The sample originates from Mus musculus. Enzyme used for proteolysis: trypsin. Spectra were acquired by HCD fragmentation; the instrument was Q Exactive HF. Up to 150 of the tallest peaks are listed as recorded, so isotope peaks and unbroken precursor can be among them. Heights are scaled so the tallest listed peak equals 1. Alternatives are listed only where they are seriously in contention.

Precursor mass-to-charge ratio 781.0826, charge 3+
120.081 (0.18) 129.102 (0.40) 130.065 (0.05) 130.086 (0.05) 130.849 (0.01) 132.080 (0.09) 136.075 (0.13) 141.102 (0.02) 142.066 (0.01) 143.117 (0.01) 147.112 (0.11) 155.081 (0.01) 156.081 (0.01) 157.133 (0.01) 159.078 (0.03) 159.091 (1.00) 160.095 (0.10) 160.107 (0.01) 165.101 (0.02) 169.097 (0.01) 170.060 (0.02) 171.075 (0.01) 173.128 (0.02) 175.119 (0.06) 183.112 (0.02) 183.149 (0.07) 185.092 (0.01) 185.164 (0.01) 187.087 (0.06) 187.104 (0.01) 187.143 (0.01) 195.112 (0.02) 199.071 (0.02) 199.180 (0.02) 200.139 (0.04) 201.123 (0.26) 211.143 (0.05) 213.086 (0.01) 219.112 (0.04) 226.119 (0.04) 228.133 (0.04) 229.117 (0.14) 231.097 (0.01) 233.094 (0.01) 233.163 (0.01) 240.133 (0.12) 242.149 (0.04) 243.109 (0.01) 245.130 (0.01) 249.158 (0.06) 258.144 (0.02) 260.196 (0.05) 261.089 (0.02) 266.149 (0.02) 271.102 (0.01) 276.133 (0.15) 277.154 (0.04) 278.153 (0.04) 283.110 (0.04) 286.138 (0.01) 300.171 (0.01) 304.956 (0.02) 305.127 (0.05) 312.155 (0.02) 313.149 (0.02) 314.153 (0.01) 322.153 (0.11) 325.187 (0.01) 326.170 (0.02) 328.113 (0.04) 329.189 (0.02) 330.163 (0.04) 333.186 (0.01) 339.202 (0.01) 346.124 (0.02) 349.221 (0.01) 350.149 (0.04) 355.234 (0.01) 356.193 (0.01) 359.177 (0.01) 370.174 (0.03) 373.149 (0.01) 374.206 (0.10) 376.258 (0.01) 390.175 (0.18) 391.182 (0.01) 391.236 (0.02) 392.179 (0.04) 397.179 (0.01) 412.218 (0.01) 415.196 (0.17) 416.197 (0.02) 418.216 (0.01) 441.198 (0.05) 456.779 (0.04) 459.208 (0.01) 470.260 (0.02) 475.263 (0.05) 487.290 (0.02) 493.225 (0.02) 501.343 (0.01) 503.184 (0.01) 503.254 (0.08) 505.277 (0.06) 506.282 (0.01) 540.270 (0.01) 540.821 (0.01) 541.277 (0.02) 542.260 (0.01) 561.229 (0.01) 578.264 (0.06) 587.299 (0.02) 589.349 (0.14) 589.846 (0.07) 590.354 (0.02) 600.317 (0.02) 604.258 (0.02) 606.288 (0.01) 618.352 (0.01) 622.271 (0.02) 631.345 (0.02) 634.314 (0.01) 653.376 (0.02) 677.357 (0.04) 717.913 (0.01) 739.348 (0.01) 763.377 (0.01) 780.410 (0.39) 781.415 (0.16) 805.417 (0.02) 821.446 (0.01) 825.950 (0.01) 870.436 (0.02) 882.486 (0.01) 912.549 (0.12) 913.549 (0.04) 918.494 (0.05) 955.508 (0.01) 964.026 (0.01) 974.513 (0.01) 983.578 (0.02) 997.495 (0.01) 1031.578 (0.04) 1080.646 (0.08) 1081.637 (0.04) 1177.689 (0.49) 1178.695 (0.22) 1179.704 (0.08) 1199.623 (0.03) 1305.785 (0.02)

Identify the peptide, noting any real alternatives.
DLWYLDTEKPPAPSQVQLIK [99%]

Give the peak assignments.
* 159.091 = immonium W
* 1177.689 = y(11)+
* 129.102 = y(1)-H2O+
* 201.123 = a(2)+
* 1178.695 = y(11)+ 13C
* 415.196 = b(3)+
* 229.117 = b(2)+
* 589.349 = y(11)++
* 136.075 = immonium Y
* 912.549 = y(8)+
* 240.133 = internal EK-H2O
* 322.153 = internal WY-CO
* 147.112 = y(1)+
* 160.095 = immonium W 13C
* 1080.646 = y(10)+
* 1179.704 = y(11)+ 13C2
* 589.846 = y(11)++ 13C
* 249.158 = internal YL-CO
* 578.264 = b(4)+
* 130.086 = y(1)-NH3+
* 260.196 = y(2)+
* 242.149 = internal QL
* 350.149 = internal WY
* 228.133 = internal QV
* 392.179 = internal YLD
* 328.113 = internal DTE-H2O
* 277.154 = internal YL
* 913.549 = y(8)+ 13C
* 200.139 = internal QV-CO
* 456.779 = y(8)++
* 330.163 = internal LDT
* 416.197 = b(3)+ 13C
* 493.225 = internal YLDT
* 312.155 = internal LDT-H2O
* 266.149 = internal PPA
* 195.112 = internal PP
* 983.578 = y(9)+
* 346.124 = internal DTE
* 141.102 = internal PA-CO
* 1305.785 = y(12)+
* 258.144 = internal EK
* 313.149 = internal PSQ
* 356.193 = internal QVQ
* 231.097 = internal TE
* 459.208 = internal LDTE
* 964.026 = y(17)++
* 825.950 = y(15)++
* 187.143 = y(3)++
* 412.218 = internal PSQV
* 882.486 = y(16)++
* 169.097 = internal PA
* 185.092 = internal PS
* 300.171 = internal LW
* 501.343 = y(4)+
* 213.086 = internal TE-H2O
* 955.508 = y(17)-NH3++
* 540.821 = y(10)++
* 717.913 = y(13)++
* 355.234 = internal QLI

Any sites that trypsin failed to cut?
None present.

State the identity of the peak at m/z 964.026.
What appears at m/z 964.026 is y(17)++, namely the last 17 residues (YLDTEKPPAPSQVQLIK), charge 2+.